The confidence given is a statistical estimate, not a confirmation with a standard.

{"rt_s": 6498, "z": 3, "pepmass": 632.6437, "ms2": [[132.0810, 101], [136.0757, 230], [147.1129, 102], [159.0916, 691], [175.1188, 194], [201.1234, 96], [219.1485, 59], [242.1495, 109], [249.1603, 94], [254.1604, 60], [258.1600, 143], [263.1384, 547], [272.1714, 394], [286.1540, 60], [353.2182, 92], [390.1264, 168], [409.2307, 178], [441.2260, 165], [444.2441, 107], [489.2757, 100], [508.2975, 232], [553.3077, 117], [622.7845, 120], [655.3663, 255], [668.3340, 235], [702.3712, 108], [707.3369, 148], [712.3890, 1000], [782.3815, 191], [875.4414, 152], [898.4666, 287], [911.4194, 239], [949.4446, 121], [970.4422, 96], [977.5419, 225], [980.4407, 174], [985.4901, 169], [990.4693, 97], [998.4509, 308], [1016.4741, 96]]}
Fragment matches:
175.1188	y1 +R
272.1714	y2 +P
409.2307	y3 +H
508.2975	y4 +V
655.3663	y5 +F
712.3890	y6 +G
898.4666	y7 +W
985.4901	y8 +S
254.1604	b2 +RP
553.3077	b5 +DAL
668.3340	b6 +D
782.3815	b7 +N
911.4194	b8 +E
998.4509	b9 +S
441.2260	y7-17(2+)
980.4407	b9-18
159.0916	immonium W
Likeliest peptide: RPDALDNESWGFVHPR
P(correct): 0.99
PTMs: none; Formula: C84H122N26O25; Theoretical neutral mass: 1894.9074 Da; Mass error: +1.0 ppm; Explained intensity: 61%; Protein match: Reticulophagy regulator 3 (RETREG3, Q86VR2); Protein positions: 118-133; Observed mass: 1894.909 Da; Residues whose order the peaks leave open: R1-P2, D3-L5

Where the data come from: Species of origin: Homo sapiens. The sample: material: peripheral blood mononuclear cell nuclear extract; treatment: none (nuclear proteome); extract: nuclear extract, FASP digest; method: label-free, SAX fractionation; fraction: SAX pH 5. Fragmentation by HCD.